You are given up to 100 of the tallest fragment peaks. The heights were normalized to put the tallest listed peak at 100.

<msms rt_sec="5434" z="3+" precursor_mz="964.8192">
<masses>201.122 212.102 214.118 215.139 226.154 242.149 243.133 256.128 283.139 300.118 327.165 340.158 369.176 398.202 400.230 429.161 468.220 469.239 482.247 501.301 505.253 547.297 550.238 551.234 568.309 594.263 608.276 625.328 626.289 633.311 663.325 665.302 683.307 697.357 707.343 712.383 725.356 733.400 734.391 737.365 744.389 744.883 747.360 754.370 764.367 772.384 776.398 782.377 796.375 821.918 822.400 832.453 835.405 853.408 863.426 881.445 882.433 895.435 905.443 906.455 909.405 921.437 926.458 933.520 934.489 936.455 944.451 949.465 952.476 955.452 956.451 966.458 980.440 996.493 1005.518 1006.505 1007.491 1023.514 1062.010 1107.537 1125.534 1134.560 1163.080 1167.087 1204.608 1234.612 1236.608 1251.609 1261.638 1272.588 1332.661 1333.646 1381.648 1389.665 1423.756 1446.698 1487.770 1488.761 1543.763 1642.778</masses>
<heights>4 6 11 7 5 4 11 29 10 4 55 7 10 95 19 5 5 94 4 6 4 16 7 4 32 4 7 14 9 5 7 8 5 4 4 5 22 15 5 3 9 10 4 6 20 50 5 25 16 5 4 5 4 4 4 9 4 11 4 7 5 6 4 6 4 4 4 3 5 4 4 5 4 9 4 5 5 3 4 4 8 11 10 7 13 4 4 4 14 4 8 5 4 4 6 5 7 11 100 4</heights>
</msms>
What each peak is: 400.230 (y4), 547.297 (y5 +F), 733.400 (y7 +SV), 832.453 (y8 +V), 933.520 (y9 +T), 1204.608 (y12 +PCA), 1261.638 (y13 +G), 1332.661 (y14 +A), 1446.698 (y16 +GG), 1543.763 (y17 +P), 772.384 (y17^2), 821.918 (y18^2 +V), 1134.560 (y27^2), 1163.080 (y28^2 +G), 256.128 (b3 +[+42.0106]-AAA), 327.165 (b4 +A), 398.202 (b5 +A), 469.239 (b6 +A), 568.309 (b7 +V), 625.328 (b8 +G), 201.122 (internal TV), 212.102 (internal GPG), 214.118 (internal AAA), 283.139 (internal GPGA), 340.158 (internal PGAGG)
ID: [+42.0106]-AAAAAAVGPGAGGAGSAVPGGAGPCATVSVFPGAR (very strong)
Modifications: acetylation on the N-terminus; Chemical formula: C124H198N38O40S; Explained intensity: 58%; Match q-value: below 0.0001; Measured neutral mass: 2891.436 Da
Probably mixed in: QLIIEDPYYGNDSDFETVYQQCVR (3+), giving 242.149 (b2), 505.253 (y4), 633.311 (y5), 712.383 (b6), 796.375 (y6), 996.493 (y8), 1125.534 (y9)

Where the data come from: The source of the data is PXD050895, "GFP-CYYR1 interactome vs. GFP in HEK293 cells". The material is from Homo sapiens. Sample details: strain: HEK293; material: cell lysate; extract: GFP-Trap affinity pull-down. Proteolysis was carried out with trypsin. The measurements used Q Exactive HF-X as the mass spectrometer and HCD for fragmentation.